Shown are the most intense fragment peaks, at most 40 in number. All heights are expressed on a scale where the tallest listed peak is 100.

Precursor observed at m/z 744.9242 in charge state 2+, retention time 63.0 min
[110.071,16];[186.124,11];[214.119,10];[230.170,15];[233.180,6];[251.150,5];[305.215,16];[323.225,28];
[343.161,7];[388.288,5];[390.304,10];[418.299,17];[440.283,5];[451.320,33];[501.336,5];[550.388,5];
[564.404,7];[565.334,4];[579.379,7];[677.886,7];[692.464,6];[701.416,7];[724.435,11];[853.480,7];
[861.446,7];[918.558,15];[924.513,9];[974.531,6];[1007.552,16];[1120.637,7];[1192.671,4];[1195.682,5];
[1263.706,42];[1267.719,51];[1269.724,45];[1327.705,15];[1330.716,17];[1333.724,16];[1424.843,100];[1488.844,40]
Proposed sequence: [TMTpro]-LM[Oxidation]AEC[Carbamidomethyl]LK[TMTpro] (99%)
Error: +0.1 ppm
Intensity explained: 30%
Cleavages seen: 6 of 6
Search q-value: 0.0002
Protein match: non-specific serine/threonine protein kinase (Braf, A0ABK0LDY4)
Protein positions: 762-768
Organism: Rattus norvegicus
Peak assignments: whole tag (305.215), a1 (390.304), b1 (418.299), y1 (451.320), b2-CH4SO (501.336), y2 (564.404), b2 (565.334), b4-CH4SO (701.416), y3 (724.435), y4 (853.480), b5-CH4SO (861.446), y5 (924.513), b6-CH4SO (974.531), y6-CH4SO (1007.552), precursor (1488.844)

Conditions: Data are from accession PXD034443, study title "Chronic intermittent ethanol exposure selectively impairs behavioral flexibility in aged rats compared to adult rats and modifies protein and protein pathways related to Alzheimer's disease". Sample organism: Rattus norvegicus. Cleaved with trypsin. The instrument used was Q Exactive HF.